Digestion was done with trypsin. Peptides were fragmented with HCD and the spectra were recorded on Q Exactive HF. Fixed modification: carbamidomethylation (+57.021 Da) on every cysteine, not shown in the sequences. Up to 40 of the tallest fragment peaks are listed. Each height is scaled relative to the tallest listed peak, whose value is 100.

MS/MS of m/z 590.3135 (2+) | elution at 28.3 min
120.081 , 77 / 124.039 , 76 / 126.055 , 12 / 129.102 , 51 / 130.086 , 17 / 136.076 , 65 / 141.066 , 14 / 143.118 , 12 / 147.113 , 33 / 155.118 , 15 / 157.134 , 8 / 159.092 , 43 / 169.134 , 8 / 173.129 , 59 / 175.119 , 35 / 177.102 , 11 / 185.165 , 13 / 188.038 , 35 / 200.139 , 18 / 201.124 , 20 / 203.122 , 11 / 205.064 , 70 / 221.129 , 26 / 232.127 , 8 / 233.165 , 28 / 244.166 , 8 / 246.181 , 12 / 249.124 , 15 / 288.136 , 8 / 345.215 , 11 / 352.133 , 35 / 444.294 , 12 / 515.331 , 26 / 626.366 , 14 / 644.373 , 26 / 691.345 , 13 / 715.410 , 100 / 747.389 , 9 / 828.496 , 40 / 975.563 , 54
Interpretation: GM[Oxidation]FIAEAGVIR (prob. 0.99)
Chemical formula: C52H86N14O15S
Theoretical neutral mass: 1178.6118 Da
Backbone bonds with an ion: 7 of 10
Residues whose order the peaks leave open: G1-M2, G8-I10
What each peak is:
  175.119 y1
  444.294 y4
  515.331 y5
  644.373 y6
  715.410 y7
  828.496 y8
  975.563 y9
  205.064 b2
  352.133 b3
  626.366 y6-H2O
  141.066 b2-CH4SO
  288.136 b3-CH4SO
  120.081 immonium F